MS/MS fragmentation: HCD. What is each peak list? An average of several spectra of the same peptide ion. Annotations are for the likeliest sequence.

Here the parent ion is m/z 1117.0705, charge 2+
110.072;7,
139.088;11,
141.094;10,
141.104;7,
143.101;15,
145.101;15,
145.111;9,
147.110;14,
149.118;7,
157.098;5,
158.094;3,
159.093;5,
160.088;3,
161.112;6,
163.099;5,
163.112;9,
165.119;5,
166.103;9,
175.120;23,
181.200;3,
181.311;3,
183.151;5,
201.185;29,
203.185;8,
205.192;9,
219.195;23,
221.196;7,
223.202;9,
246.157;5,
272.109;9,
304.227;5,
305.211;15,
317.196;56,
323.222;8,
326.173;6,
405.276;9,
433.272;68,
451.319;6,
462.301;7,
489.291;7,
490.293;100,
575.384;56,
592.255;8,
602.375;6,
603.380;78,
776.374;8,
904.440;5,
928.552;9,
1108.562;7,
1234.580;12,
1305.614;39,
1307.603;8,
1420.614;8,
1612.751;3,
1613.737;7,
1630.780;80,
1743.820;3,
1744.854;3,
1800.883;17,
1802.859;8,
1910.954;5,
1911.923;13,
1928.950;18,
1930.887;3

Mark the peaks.
y1-NH3 158.094, imm. W 159.093, y1 175.120, y2 246.157, intact tag 305.211, y3 317.196, internal-PLD 326.173, a1 405.276, b1 433.272, a2 462.301, b2 490.293, a3 575.384, y5 592.255, b3 603.380, y7 776.374, y8 904.440, b6 928.552, precursor-NH3++ 1108.562, y11 1234.580, y12 1305.614, y13 1420.614, y15-H2O 1612.751, y15-NH3 1613.737, y15 1630.780, y17 1800.883

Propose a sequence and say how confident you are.
(itraq8)-QGIPLDAGSWQAIC(cam)DAAR (confidence 99%)

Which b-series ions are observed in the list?
b1, b2, b3 and b6.